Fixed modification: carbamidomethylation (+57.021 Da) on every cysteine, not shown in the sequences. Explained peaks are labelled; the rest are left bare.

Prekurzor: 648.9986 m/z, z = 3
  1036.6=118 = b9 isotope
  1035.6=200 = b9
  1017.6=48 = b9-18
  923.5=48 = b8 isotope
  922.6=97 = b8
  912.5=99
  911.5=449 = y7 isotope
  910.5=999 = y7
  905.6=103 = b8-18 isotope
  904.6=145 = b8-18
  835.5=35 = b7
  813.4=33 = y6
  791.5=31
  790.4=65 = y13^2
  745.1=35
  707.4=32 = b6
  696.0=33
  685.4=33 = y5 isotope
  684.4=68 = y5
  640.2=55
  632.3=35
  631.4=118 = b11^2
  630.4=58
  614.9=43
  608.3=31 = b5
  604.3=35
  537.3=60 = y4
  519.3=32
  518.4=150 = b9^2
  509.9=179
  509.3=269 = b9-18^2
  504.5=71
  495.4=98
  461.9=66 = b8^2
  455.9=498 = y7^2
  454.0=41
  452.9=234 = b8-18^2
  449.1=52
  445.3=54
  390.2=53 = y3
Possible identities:
1) (fo)-IHSIEVQSLPEFFTNR - 0.45
2) IHS(fo)IEVQSLPEFFTNR - 0.40
3) another sequence or form - 0.15
Localization is not certain.
Protein: SWI/SNF complex subunit SWI3 (SWI3, P32591)

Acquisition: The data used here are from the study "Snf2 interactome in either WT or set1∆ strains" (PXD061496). Taxonomy: Saccharomyces cerevisiae. The study asks whether the histone H3K4 methyltransferase complex SET1C/COMPASS interacts with and methylates the SWI/SNF remodeler subunit Snf2 in vivo. GFP-tagged Snf2 was affinity-purified with GFP nanobodies from wild-type and set1 deletion yeast strains (three biological replicates each, plus untagged controls), and co-purifying proteins and modifications were identified by LC-MS/MS. Digestion: trypsin. The instrument used was Orbitrap Fusion. MS2 resolution: low (0.5 m/z tolerance).